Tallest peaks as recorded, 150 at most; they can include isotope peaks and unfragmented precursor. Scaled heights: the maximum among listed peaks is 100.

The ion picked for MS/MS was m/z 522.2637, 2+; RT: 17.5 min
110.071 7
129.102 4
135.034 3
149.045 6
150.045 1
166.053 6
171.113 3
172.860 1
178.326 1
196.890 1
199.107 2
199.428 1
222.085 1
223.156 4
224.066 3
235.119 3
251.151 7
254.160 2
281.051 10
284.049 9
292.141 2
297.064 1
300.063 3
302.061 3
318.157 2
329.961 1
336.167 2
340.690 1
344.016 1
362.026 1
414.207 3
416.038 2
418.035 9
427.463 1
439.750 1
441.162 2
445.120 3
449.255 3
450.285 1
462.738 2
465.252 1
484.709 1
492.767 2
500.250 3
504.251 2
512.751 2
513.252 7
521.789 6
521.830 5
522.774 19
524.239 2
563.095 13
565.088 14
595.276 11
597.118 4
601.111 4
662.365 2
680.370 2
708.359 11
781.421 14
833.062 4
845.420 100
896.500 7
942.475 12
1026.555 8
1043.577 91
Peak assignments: 845.420 -> y(7), 781.421 -> y(7)-CH4SO, 942.475 -> y(8), 595.276 -> y(5), 708.359 -> y(6), 110.071 -> Imm-H, 166.053 -> y(1), 414.207 -> y(7)-H2O^2, 171.113 -> a(2), 449.255 -> b(4), 524.239 -> y(4), 336.167 -> b(3), 318.157 -> b(3)-H2O, 199.107 -> b(2), 462.738 -> y(8)-H2O^2, 450.285 -> int. HLAK
Top hit: TPHLAKTEM[Oxidation]
Match confidence: near certain, 99%
Modifications: oxidation on M9
Molecular formula: C44H74N12O15S
Calculated mass: 1042.5117 Da
Share of listed intensity explained: 39%
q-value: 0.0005
Source protein: Transcriptional regulator ERG (ERG, P11308)
Protein positions: 25-33
Neutral mass: 1042.513 Da

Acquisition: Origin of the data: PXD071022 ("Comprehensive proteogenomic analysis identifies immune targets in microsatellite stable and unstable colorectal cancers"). The sample comes from Homo sapiens. The sample: material: primary tumor tissue (colon); clinical group: colorectal adenocarcinoma; extract: HLA class I peptides (W6/32 immunoprecipitation). Keep in mind that nobody digested this sample with a protease before measuring it. Spectra from Orbitrap Ascend.